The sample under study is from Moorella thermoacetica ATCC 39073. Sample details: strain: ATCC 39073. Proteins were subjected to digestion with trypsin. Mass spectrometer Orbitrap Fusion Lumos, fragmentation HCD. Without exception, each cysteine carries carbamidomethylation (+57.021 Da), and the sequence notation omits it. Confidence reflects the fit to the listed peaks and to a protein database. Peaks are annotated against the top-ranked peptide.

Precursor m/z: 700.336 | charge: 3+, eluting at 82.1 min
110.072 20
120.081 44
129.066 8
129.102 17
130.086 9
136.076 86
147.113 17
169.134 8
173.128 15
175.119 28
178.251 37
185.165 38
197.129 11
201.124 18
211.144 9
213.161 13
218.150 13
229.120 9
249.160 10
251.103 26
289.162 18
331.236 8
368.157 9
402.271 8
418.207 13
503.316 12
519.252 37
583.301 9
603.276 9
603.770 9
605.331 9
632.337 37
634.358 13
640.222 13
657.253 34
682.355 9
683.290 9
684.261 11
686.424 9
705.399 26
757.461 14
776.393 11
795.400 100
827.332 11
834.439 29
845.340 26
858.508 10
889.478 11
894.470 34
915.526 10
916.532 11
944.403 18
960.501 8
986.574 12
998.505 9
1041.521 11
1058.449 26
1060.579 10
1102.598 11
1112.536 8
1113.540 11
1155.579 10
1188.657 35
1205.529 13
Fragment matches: 110.072 immonium H, 120.081 immonium F, 136.076 immonium Y, 175.119 y1, 289.162 y3, 368.157 b3, 418.207 y4, 519.252 y5, 632.337 y6, 795.400 y7, 827.332 b7-18, 845.340 b7, 894.470 y8, 944.403 b8, 1058.449 b9, 1155.579 y10, 1205.529 b10
Likeliest peptide: ETHFDTNVNFVYLTEGGR
P(correct): 0.99
Monoisotopic mass: 2097.9756 Da; Explained intensity: 45%; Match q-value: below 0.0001; Residues the ladder does not order: E1-H3, F4-N7
Apparently also in the isolation window: KPLLYAATGANYEAMTALAK/3 at m/z 699.70, with 147.113 y1, 218.150 y2, 331.236 y3, 402.271 y4, 503.316 y5, 634.358 y6, 686.424 b6, 705.399 y7, 757.461 b7, 834.439 y8, 858.508 b8, 915.526 b9, 986.574 b10